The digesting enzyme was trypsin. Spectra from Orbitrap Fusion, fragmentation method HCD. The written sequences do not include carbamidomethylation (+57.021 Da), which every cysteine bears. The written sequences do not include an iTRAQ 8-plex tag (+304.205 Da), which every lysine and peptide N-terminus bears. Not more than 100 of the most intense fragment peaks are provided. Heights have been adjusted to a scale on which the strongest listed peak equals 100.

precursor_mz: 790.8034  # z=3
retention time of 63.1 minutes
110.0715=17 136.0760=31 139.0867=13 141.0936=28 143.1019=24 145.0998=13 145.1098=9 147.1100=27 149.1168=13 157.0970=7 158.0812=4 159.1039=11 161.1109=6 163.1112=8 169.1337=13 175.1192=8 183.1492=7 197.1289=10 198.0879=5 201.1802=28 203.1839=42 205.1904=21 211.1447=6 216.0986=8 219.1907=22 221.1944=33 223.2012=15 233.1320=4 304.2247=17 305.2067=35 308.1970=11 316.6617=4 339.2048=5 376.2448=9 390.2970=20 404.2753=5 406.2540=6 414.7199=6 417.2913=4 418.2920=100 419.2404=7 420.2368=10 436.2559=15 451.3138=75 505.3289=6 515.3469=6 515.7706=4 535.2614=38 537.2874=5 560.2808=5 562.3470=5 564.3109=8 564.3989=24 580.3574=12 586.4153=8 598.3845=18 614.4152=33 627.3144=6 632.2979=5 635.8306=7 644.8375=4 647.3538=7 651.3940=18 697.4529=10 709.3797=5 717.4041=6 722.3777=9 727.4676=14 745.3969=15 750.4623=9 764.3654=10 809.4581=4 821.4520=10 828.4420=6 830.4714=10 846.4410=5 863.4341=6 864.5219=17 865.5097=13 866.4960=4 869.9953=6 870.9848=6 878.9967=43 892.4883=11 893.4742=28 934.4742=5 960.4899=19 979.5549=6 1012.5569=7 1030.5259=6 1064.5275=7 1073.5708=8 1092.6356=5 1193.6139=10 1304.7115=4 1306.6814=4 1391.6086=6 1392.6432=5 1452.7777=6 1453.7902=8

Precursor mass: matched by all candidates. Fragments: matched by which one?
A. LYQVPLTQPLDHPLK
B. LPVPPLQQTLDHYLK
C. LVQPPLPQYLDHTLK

B; LPVPPLQQTLDHYLK. Ion matches (b and y): 4 for A, 11 for B and 3 for C.

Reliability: 0.99
Ion assignments:
ion	m/z
y1 +K	451.31
y2 +L	564.40
y3 +Y	727.47
y4 +H	864.52
y5 +D	979.55
y6 +L	1092.64
y11^2	830.47
y12^2 +P	879.00
b1 +L	418.29
b2 +P	515.35
b3 +V	614.42
y8-17	1304.71
y11-18^2	821.45
y12-18^2	870.00
a1	390.30
a3	586.42
internal PPL	308.20
internal PPLQ	436.26
internal PPLQQ	564.31
Imm-H	110.07
Imm-Y	136.08
Likely also present: TVGCVAGDEESYVVFK, charge 3, m/z 790.08; its peaks: b2 505.33, b3 562.35, y2 598.38, y3 697.45, b4 722.38, b6 892.49, b8 1064.53